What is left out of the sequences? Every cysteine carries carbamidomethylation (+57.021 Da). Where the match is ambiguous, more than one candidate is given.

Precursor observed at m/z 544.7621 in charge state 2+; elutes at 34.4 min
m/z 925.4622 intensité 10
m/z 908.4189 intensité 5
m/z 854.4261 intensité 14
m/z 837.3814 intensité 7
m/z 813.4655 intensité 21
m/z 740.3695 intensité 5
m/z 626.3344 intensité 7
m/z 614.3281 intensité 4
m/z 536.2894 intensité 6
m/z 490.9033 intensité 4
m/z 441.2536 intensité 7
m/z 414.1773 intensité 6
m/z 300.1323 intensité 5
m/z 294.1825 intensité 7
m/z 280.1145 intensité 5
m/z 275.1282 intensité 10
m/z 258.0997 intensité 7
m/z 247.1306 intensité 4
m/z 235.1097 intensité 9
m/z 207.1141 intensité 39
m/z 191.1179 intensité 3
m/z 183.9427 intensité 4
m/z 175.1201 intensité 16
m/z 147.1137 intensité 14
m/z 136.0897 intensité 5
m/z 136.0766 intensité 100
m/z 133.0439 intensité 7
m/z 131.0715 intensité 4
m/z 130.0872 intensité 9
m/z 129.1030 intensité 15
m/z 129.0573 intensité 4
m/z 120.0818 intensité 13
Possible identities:
- YANNNAFFK 0.99
Mods: none
Precursor error: +0.9 ppm
Share of listed intensity explained: 69%
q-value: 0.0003
Protein: Peroxidase 57 (PER57, Q43729)
Position in protein: 274-282
Organism: Arabidopsis thaliana
Residues the ladder does not order: N5-A6
Ion assignments:
  120.08 Imm-F
  129.10 y1-H2O
  130.09 y1-NH3
  136.08 Imm-Y
  147.11 y1
  207.11 a2
  235.11 b2
  294.18 y2
  300.13 internal-ANN
  414.18 internal-ANNN
  441.25 y3
  626.33 y5
  740.37 y6
  854.43 y7
  925.46 y8

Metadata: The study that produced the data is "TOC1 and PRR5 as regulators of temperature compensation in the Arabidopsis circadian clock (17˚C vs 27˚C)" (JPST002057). The sample was prepared from Arabidopsis thaliana. The digest was prepared with trypsin. Fragment spectra were generated by HCD and measured on Orbitrap Exploris 480.